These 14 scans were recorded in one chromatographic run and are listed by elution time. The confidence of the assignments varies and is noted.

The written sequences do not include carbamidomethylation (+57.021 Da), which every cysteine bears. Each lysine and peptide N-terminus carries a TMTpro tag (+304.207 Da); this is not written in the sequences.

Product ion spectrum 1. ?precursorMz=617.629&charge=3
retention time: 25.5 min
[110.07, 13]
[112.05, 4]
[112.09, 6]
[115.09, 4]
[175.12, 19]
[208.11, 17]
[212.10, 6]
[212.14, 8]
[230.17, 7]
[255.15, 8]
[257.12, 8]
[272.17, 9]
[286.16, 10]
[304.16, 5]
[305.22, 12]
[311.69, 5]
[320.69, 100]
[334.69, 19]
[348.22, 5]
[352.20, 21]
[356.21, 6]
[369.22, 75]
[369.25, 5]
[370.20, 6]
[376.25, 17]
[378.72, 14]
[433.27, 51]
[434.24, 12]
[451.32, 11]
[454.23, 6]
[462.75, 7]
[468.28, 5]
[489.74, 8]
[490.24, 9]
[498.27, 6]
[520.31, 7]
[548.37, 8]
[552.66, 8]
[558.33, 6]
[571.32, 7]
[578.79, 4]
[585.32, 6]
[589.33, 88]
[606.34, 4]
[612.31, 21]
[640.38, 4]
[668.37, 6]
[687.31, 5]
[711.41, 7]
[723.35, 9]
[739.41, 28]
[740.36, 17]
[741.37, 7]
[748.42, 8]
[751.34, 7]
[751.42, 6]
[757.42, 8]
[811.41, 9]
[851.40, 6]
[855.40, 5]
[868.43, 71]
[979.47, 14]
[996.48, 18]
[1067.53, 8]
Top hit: AGSS[Phospho]PAQGAQNEPPR
Conf.: 98%
Competing matches: nothing close
Theoretical neutral mass: 1849.8644 Da
Species: Homo sapiens
Precursor neutral mass: 1849.865 Da
Residues the ladder does not order: A9-Q10
Explained peaks: 175.12 y1, 272.17 y2, 369.22 y3, 498.27 y4, 612.31 y5, 811.41 y7, 868.43 y8, 996.48 y9, 1067.53 y10, 376.25 b1, 433.27 b2, 520.31 b3, 687.31 b4, 855.40 b6, 255.15 y2-NH3, 352.20 y3-NH3, 723.35 y6-NH3, 851.40 y8-NH3, 979.47 y9-NH3, 489.74 y9-H2O++, 589.33 b4-H3PO4, 757.42 b6-H3PO4, 257.12 int. AQG, 112.09 Imm-R-NH3, 305.22 whole tag, 490.24 y9-H2O++ 13C

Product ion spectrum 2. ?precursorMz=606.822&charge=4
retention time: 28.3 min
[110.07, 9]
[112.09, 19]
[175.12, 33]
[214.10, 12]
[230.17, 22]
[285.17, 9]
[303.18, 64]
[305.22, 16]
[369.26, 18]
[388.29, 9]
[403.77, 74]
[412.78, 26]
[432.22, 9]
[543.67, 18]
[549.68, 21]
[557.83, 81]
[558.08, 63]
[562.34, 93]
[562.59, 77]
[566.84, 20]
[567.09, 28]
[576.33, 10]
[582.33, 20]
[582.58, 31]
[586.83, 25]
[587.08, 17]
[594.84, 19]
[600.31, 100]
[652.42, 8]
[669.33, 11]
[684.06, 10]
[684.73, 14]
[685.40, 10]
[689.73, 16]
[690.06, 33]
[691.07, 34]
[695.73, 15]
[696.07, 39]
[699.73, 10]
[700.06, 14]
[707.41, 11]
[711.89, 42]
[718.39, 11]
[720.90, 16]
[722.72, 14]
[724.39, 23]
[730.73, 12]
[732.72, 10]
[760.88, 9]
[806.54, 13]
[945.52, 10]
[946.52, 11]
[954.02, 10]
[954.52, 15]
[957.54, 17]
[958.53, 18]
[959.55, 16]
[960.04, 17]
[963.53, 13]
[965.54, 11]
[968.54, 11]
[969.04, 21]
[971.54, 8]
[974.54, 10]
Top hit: KS[Phospho]PHSKS[Phospho]PAEQR
Conf.: 95%
Competing matches: nothing close
Theoretical neutral mass: 2423.2545 Da
Species: Homo sapiens
Precursor neutral mass: 2423.259 Da
Residues the ladder does not order: P3-S7, P8-A9
Explained peaks: 175.12 y1, 303.18 y2, 432.22 y3, 600.31 y5, 760.88 y10++, 369.26 b1++, 285.17 y2-H2O, 669.33 y6-H3PO4, 594.84 y8-H3PO4++, 711.89 y10-H3PO4++, 806.54 b2-H3PO4, 403.77 b2-H3PO4++, 582.33 precursor-H3PO4++++, 110.07 Imm-H, 112.09 Imm-R-NH3, 305.22 whole tag, 582.58 precursor-H3PO4++++ 13C

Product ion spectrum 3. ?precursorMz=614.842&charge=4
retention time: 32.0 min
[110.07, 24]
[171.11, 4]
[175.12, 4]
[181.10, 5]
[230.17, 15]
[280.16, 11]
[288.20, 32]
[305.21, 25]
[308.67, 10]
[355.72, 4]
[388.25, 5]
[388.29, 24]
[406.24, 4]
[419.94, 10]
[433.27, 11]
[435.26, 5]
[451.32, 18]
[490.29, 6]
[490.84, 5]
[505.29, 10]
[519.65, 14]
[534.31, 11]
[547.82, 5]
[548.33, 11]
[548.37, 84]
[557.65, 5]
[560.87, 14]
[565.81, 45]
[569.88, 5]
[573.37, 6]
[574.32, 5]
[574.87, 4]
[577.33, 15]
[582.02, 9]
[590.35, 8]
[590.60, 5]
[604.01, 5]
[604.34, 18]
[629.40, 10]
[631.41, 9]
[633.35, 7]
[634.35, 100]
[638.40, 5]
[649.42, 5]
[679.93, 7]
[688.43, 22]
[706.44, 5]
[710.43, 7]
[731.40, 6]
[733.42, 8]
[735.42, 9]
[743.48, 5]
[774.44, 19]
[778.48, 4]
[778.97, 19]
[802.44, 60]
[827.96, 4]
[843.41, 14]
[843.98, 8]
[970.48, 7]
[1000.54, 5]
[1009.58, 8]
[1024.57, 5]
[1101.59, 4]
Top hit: QGSGPAPTTHKGT[Phospho]PK
Conf.: 90%
Competing matches: QGSGPAPTT[Phospho]HKGTPK 10%
Theoretical neutral mass: 2455.3406 Da
Species: Homo sapiens
Precursor neutral mass: 2455.339 Da
Residues the ladder does not order: P7-T8, H10-K11, G12-T13
Explained peaks, taking the likeliest candidate: 451.32 y1, 548.37 y2, 827.96 y9++, 433.27 b1, 490.29 b2, 577.33 b3, 634.35 b4, 731.40 b5, 802.44 b6, 1000.54 b8, 1101.59 b9, 557.65 b11+++, 631.41 y3-H3PO4, 688.43 y4-H3PO4, 560.87 y5-H3PO4++, 629.40 y6-H3PO4++, 679.93 y7-H3PO4++, 778.97 y9-H3PO4++, 774.44 a6, 590.35 precursor-H3PO4++++, 110.07 Imm-H, 305.21 whole tag, 590.60 precursor-H3PO4++++ 13C

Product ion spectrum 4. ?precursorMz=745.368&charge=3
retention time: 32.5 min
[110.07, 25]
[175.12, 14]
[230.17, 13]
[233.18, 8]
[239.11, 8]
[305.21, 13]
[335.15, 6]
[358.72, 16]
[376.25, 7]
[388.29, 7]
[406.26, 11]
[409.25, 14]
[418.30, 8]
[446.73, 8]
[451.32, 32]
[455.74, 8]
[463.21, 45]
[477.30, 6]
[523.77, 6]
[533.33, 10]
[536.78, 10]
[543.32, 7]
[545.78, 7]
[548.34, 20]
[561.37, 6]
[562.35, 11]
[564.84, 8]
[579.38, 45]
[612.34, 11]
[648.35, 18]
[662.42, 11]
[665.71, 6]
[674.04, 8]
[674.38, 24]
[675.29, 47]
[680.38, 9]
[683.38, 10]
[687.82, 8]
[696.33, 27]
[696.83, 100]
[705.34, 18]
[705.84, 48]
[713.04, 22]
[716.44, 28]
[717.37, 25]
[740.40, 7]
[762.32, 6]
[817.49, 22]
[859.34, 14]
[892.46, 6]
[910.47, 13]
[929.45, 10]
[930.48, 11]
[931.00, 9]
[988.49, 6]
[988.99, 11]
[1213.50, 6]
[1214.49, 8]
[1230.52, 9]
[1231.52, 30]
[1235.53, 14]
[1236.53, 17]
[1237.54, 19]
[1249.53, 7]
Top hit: THS[Phospho]AGTS[Phospho]PTITHQK
Conf.: 70%
Competing matches: THS[Phospho]AGT[Phospho]SPTITHQK 20%; THSAGT[Phospho]S[Phospho]PTITHQK 5%
Species: Homo sapiens
Precursor neutral mass: 2233.082 Da
Explained peaks, taking the likeliest candidate: 451.32 y1, 579.38 y2, 716.44 y3, 358.72 y3++, 817.49 y4, 409.25 y4++, 564.84 y7++, 406.26 b1, 543.32 b2, 561.37 y2-H2O, 562.35 y2-NH3, 612.34 b3-H3PO4, 683.38 b4-H3PO4, 740.40 b5-H3PO4, 110.07 Imm-H, 305.21 whole tag

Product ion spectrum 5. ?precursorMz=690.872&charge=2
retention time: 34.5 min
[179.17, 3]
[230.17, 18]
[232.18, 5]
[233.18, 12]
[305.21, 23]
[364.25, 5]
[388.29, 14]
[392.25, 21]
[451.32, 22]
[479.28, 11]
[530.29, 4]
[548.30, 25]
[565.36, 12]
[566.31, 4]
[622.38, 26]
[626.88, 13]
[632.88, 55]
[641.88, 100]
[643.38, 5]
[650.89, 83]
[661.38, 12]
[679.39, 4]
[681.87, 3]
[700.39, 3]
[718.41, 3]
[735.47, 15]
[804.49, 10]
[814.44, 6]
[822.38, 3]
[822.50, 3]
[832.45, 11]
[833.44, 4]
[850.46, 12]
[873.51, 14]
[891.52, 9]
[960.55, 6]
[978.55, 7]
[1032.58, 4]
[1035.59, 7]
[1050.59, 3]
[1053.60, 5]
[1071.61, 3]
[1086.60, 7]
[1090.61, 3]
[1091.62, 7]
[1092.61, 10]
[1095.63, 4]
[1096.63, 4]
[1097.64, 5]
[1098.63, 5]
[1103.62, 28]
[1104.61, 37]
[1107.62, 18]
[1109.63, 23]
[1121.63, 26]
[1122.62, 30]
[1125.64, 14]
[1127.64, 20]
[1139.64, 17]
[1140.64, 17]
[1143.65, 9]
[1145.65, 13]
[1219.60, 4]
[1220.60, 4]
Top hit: SSS[Phospho]LGNK
Conf.: 95%
Competing matches: nothing close
Theoretical neutral mass: 1379.7307 Da
Precursor neutral mass: 1379.729 Da
Residues the ladder does not order: none
Explained peaks: 451.32 y1, 565.36 y2, 622.38 y3, 735.47 y4, 392.25 b1, 479.28 b2, 804.49 y5-H3PO4, 891.52 y6-H3PO4, 548.30 b3-H3PO4, 661.38 b4-H3PO4, 718.41 b5-H3PO4, 832.45 b6-H3PO4, 364.25 a1, 641.88 precursor-H3PO4++, 681.87 precursor-H2O++, 305.21 whole tag

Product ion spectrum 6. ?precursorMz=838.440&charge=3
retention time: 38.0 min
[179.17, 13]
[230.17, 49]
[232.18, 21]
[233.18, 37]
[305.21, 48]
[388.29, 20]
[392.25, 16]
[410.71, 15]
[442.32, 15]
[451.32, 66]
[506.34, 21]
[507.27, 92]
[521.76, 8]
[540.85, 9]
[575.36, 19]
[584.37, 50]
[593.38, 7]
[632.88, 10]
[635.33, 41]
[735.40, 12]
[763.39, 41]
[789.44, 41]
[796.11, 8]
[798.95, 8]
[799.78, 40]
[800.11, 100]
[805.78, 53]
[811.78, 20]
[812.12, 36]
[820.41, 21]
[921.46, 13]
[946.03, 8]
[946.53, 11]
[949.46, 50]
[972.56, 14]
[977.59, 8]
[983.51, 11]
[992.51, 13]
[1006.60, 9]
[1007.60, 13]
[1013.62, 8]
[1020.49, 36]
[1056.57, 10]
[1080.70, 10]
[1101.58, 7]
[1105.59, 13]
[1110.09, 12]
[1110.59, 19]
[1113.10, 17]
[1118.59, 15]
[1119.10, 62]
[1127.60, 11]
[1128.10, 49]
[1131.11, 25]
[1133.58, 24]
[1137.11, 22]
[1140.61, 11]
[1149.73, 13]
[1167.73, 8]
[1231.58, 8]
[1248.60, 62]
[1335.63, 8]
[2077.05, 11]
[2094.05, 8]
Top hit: SDQQGEALDSS[Phospho]QKK
Conf.: 98%
Competing matches: nothing close
Theoretical neutral mass: 2512.2992 Da
Species: Homo sapiens
Precursor neutral mass: 2512.298 Da
Residues the ladder does not order: none
Explained peaks: 451.32 y1, 442.32 y2++, 506.34 y3++, 392.25 b1, 507.27 b2, 635.33 b3, 763.39 b4, 820.41 b5, 949.46 b6, 1020.49 b7, 1133.58 b8, 1248.60 b9, 1335.63 b10, 1080.70 y4-H3PO4, 540.85 y4-H3PO4++, 1167.73 y5-H3PO4, 584.37 y5-H3PO4++, 1231.58 b9-NH3, 735.40 a4, 921.46 a6, 805.78 precursor-H3PO4+++, 305.21 whole tag

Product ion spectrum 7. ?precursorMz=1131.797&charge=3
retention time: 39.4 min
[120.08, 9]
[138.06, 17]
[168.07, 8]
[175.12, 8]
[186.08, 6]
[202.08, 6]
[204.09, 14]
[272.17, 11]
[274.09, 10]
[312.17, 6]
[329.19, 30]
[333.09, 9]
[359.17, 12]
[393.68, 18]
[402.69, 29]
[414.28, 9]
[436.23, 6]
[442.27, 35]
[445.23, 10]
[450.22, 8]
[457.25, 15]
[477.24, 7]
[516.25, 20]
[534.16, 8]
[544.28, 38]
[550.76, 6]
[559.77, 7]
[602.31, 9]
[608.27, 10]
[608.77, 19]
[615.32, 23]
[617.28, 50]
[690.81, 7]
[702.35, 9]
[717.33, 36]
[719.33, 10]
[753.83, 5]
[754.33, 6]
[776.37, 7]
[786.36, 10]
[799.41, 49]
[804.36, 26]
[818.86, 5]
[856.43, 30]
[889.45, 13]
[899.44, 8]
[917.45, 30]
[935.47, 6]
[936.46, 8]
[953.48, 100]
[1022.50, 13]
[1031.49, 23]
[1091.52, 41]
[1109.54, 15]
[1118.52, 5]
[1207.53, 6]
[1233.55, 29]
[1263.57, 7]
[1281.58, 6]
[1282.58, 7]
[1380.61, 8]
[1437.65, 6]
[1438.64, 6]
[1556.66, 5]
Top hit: HCDSINSDFGSESGGCGDSS[Phospho]PGPSASQGPR
Conf.: 95%
Competing matches: nothing close
Theoretical neutral mass: 3392.3632 Da
Species: Homo sapiens
Precursor neutral mass: 3392.369 Da
Residues the ladder does not order: S11-S20
Explained peaks: 175.12 y1, 272.17 y2, 329.19 y3, 457.25 y4, 544.28 y5, 615.32 y6, 702.35 y7, 799.41 y8, 856.43 y9, 953.48 y10, 477.24 y10++, 442.27 b1, 602.31 b2, 717.33 b3, 359.17 b3++, 804.36 b4, 402.69 b4++, 917.45 b5, 1031.49 b6, 516.25 b6++, 1118.52 b7, 559.77 b7++, 1233.55 b8, 617.28 b8++, 1380.61 b9, 690.81 b9++, 1437.65 b10, 719.33 b10++, 312.17 y3-NH3, 935.47 y10-H2O, 936.46 y10-NH3, 1022.50 y11-H3PO4, 1109.54 y12-H3PO4, 1281.58 y14-H3PO4, 786.36 b4-H2O, 393.68 b4-H2O++, 899.44 b5-H2O, 450.22 b5-H2O++, 550.76 b7-H2O++, 608.27 b8-H2O++, 608.77 b8-NH3++, 753.83 b11-H2O++, 754.33 b11-NH3++, 414.28 a1, 776.37 a4, 889.45 a5, 202.08 int. NS, 333.09 int. CGD, 120.08 Imm-F, 1282.58 y14-H3PO4 13C, 1438.64 b10 13C

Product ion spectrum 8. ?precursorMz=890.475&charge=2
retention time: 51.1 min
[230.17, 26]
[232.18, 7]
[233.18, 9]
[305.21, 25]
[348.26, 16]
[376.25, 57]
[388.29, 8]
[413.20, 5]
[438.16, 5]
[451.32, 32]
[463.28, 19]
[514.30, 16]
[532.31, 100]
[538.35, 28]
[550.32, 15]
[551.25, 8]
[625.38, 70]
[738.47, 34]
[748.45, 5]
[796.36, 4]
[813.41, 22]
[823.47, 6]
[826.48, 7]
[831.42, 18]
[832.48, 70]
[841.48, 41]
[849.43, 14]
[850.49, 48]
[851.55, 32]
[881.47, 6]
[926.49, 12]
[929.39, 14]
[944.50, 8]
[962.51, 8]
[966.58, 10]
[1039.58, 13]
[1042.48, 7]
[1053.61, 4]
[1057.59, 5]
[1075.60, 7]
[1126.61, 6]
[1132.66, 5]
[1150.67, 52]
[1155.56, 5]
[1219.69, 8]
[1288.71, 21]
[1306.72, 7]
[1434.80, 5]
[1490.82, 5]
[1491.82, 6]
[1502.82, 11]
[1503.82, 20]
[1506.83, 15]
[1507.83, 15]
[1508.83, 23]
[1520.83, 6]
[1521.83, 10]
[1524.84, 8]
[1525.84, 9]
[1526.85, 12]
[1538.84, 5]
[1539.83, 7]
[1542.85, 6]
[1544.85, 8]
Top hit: ASS[Phospho]PSDIISSK
Conf.: 98%
Competing matches: nothing close
Theoretical neutral mass: 1778.9312 Da
Species: Homo sapiens
Precursor neutral mass: 1778.935 Da
Residues the ladder does not order: none
Explained peaks: 451.32 y1, 538.35 y2, 625.38 y3, 738.47 y4, 851.55 y5, 966.58 y6, 1053.61 y7, 1150.67 y8, 376.25 b1, 463.28 b2, 929.39 b6, 1042.48 b7, 1155.56 b8, 1132.66 y8-H2O, 1219.69 y9-H3PO4, 1306.72 y10-H3PO4, 532.31 b3-H3PO4, 796.36 b5-H2O, 831.42 b6-H3PO4, 944.50 b7-H3PO4, 1057.59 b8-H3PO4, 348.26 a1, 841.48 precursor-H3PO4++, 881.47 precursor-H2O++, 413.20 int. PSDI, 305.21 whole tag

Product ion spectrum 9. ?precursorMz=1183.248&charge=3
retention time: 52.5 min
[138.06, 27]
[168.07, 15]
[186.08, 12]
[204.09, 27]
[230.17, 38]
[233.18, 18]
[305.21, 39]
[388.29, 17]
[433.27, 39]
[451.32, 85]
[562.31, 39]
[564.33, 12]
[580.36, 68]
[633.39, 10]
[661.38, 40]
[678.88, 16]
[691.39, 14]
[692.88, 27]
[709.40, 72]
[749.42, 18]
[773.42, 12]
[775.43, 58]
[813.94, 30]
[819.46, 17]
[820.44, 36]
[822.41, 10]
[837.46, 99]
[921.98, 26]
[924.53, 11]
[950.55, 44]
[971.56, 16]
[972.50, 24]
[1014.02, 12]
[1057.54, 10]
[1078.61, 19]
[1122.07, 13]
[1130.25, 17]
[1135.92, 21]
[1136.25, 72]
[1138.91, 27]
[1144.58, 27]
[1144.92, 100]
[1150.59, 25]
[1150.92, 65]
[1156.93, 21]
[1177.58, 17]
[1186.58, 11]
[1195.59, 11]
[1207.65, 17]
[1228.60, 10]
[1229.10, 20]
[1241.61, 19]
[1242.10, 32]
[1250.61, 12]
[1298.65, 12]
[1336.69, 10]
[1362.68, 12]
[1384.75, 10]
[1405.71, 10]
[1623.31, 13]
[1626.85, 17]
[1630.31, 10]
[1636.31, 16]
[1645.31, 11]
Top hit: QEVNPVRQEIESETTS[Phospho]EEQIQEEK
Conf.: 65%
Competing matches: QEVNPVRQEIESETT[Phospho]SEEQIQEEK 25%; QEVNPVRQEIESET[Phospho]TSEEQIQEEK 5%
Species: Homo sapiens
Precursor neutral mass: 3546.722 Da
Explained peaks, taking the likeliest candidate: 451.32 y1, 580.36 y2, 709.40 y3, 837.46 y4, 950.55 y5, 1078.61 y6, 1207.65 y7, 1336.69 y8, 433.27 b1, 562.31 b2, 661.38 b3, 775.43 b4, 971.56 b6, 564.33 b7++, 1384.75 b9, 692.88 b9++, 749.42 b10++, 813.94 b11++, 921.98 b13++, 972.50 b14++, 691.39 y3-H2O, 819.46 y4-H2O, 820.44 y4-NH3, 1405.71 y9-H3PO4, 1014.02 b15-H2O++, 1057.54 b16-H3PO4++, 1122.07 b17-H3PO4++, 1186.58 b18-H3PO4++, 1250.61 b19-H3PO4++, 633.39 a3, 1150.59 precursor-H3PO4+++, 1177.58 precursor-NH3+++, 305.21 whole tag, 1150.92 precursor-H3PO4+++ 13C

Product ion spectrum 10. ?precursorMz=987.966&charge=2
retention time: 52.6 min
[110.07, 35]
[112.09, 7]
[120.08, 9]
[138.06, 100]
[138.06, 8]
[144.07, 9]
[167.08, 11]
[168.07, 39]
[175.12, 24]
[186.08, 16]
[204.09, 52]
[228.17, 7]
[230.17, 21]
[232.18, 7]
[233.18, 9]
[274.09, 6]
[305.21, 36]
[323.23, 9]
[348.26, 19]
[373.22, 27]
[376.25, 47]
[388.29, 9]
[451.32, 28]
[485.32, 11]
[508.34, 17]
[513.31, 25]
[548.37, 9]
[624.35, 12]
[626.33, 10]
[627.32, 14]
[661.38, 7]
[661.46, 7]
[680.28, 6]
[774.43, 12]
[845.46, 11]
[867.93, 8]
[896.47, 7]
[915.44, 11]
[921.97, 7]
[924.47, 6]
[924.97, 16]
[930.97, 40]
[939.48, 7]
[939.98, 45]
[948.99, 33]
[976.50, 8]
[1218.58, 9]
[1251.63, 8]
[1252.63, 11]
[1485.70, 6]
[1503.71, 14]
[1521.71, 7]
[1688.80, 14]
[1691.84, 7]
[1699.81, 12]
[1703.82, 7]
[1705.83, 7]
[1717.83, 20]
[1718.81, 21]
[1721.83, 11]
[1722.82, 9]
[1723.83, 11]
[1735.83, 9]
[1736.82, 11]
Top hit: AHFNAMFQPSS[Phospho]PTR
Conf.: 70%
Competing matches: AHFNAMFQPS[Phospho]SPTR 25%
Species: Homo sapiens
Precursor neutral mass: 1973.917 Da
Explained peaks, taking the likeliest candidate: 175.12 y1, 373.22 y3, 376.25 b1, 513.31 b2, 774.43 b4, 845.46 b5, 976.50 b6, 1251.63 b8, 348.26 a1, 485.32 a2, 110.07 Imm-H, 112.09 Imm-R-NH3, 120.08 Imm-F, 305.21 whole tag, 1252.63 b8 13C

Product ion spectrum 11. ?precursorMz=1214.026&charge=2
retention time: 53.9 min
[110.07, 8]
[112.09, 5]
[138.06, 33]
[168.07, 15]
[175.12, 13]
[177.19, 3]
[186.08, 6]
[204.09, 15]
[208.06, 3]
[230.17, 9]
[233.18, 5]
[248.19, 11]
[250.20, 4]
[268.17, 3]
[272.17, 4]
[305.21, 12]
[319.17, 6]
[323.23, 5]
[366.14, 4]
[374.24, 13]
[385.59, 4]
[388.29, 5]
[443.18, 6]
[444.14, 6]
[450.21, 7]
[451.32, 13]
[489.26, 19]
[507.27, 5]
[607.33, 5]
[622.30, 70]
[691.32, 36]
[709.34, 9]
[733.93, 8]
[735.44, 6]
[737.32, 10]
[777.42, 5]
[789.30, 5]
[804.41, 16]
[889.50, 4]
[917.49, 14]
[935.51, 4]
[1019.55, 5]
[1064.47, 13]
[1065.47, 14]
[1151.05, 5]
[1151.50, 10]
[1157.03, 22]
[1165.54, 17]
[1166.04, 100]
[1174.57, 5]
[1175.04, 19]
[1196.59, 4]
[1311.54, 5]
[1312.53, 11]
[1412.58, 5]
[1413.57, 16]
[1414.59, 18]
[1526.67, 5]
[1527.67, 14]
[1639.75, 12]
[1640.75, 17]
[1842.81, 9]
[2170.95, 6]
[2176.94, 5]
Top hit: S[Phospho]DSDLLTCSPTEDATMGSR
Conf.: 65%
Competing matches: SDS[Phospho]DLLTCSPTEDATMGSR 35%
Species: Homo sapiens
Precursor neutral mass: 2426.037 Da
Explained peaks, taking the likeliest candidate: 175.12 y1, 319.17 y3, 450.21 y4, 622.30 y6, 737.32 y7, 1064.47 y10, 1151.50 y11, 1311.54 y12, 1412.58 y13, 789.30 b4, 489.26 b2-H3PO4, 691.32 b4-H3PO4, 804.41 b5-H3PO4, 917.49 b6-H3PO4, 443.18 int. PTED, 112.09 Imm-R-NH3, 305.21 whole tag, 1065.47 y10 13C

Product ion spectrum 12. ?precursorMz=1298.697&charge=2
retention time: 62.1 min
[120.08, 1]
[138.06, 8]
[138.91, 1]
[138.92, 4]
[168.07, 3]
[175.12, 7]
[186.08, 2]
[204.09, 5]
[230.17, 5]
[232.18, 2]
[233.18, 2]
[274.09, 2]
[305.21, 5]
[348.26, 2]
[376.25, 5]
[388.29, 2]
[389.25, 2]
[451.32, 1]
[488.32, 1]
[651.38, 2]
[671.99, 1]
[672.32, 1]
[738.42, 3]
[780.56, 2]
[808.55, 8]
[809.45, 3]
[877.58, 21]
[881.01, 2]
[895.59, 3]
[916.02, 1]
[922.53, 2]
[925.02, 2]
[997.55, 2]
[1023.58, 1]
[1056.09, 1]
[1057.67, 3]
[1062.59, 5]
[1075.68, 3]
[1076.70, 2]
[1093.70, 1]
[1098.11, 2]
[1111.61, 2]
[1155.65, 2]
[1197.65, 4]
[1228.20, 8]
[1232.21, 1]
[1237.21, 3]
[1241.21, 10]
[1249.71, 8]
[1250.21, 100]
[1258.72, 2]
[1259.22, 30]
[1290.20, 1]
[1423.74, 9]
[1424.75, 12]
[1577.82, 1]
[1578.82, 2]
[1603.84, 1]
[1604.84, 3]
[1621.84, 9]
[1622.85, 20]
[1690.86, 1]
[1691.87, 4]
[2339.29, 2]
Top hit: AKS[Phospho]PTPESSTIASYVTLR
Conf.: 95%
Competing matches: AKSPT[Phospho]PESSTIASYVTLR 5%
Theoretical neutral mass: 2595.3806 Da
Species: Homo sapiens
Precursor neutral mass: 2595.379 Da
Residues the ladder does not order: P4-T5, P6-E7, T16-L17
Explained peaks, taking the likeliest candidate: 175.12 y1, 389.25 y3, 488.32 y4, 651.38 y5, 738.42 y6, 809.45 y7, 922.53 y8, 1023.58 y9, 1197.65 y11, 1423.74 y13, 1621.84 y15, 376.25 b1, 808.55 b2, 1603.84 y15-H2O, 1690.86 y16-H3PO4, 877.58 b3-H3PO4, 1075.68 b5-H3PO4, 1155.65 b5-H2O, 881.01 b12-H3PO4++, 348.26 a1, 780.56 a2, 1249.71 precursor-H3PO4++, 305.21 whole tag, 1424.75 y13 13C

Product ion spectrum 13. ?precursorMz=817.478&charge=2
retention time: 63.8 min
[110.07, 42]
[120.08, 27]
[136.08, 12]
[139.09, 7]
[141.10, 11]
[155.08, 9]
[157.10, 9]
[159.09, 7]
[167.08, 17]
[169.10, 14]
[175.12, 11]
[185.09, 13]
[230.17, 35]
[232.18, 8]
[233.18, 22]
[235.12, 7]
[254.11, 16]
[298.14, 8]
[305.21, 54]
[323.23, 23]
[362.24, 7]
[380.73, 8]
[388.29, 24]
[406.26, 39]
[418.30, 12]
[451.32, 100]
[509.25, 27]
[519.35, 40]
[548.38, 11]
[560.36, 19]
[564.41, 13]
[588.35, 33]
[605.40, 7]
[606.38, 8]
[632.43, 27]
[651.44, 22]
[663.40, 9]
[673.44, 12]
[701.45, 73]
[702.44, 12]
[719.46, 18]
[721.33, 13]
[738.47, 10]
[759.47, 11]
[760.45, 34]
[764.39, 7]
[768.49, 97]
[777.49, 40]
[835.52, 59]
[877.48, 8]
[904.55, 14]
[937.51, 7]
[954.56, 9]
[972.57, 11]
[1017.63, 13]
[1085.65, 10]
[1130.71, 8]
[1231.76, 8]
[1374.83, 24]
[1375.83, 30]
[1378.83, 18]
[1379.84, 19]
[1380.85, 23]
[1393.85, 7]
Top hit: TLLS[Phospho]PSSIK
Conf.: 99%
Competing matches: nothing close
Theoretical neutral mass: 1632.9349 Da
Species: Homo sapiens
Precursor neutral mass: 1632.941 Da
Residues the ladder does not order: none
Explained peaks: 451.32 y1, 564.41 y2, 651.44 y3, 738.47 y4, 835.52 y5, 406.26 b1, 519.35 b2, 632.43 b3, 1017.63 y7-H3PO4, 1130.71 y8-H3PO4, 701.45 b4-H3PO4, 972.57 b7-H3PO4, 1085.65 b8-H3PO4, 768.49 precursor-H3PO4++, 305.21 whole tag

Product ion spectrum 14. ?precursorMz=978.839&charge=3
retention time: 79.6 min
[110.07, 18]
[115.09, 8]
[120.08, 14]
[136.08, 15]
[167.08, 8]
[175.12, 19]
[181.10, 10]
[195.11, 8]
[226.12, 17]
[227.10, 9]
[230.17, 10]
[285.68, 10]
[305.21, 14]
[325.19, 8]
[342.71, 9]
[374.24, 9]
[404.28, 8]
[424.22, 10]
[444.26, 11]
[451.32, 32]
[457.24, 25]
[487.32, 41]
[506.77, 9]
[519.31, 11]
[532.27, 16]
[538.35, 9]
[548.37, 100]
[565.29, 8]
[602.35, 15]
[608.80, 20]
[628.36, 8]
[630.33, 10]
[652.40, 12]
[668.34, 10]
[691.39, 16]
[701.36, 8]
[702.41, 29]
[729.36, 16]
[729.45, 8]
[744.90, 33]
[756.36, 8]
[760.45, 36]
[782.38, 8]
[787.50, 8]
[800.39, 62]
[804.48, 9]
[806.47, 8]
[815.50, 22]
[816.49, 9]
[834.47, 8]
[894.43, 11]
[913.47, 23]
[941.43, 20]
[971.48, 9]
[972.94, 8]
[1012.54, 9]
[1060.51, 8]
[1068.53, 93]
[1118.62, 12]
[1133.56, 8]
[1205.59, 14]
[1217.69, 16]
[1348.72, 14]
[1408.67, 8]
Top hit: S[Phospho]LPSYLNGVMPPTQSFAPDPK
Conf.: 85%
Competing matches: nothing close
Theoretical neutral mass: 2933.4895 Da
Species: Homo sapiens
Precursor neutral mass: 2933.495 Da
Residues the ladder does not order: S1-M10, P11-A17, P18-D19
Explained peaks: 451.32 y1, 548.37 y2, 760.45 y4, 744.90 y11++, 487.32 b2-H3PO4, 834.47 b5-H3PO4, 1118.62 b8-H3PO4, 1217.69 b9-H3PO4, 1348.72 b10-H3PO4, 424.22 int. PPTQ, 120.08 Imm-F, 136.08 Imm-Y, 305.21 whole tag

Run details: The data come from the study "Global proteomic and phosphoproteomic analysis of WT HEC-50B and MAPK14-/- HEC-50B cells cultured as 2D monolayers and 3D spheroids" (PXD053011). Sample from Homo sapiens. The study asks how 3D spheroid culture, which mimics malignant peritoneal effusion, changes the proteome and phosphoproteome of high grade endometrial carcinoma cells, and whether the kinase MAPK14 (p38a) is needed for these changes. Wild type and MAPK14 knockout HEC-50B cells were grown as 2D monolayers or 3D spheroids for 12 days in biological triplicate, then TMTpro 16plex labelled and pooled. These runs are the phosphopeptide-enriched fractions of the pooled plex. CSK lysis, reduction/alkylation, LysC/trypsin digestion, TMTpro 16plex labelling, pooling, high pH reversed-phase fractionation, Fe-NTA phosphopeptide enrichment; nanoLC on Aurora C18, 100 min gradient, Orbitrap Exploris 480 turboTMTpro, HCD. Recorded for this sample: strain: HEC-50B; material: cells; time: 12 days culture; extract: phosphopeptides (Fe-NTA enrichment); mixed conditions: wild type and MAPK14 knockout, 2D monolayer and 3D spheroid; fraction: 3. Cleaved with trypsin. For these measurements the instrument was Orbitrap Exploris 480 and fragmentation was done by HCD.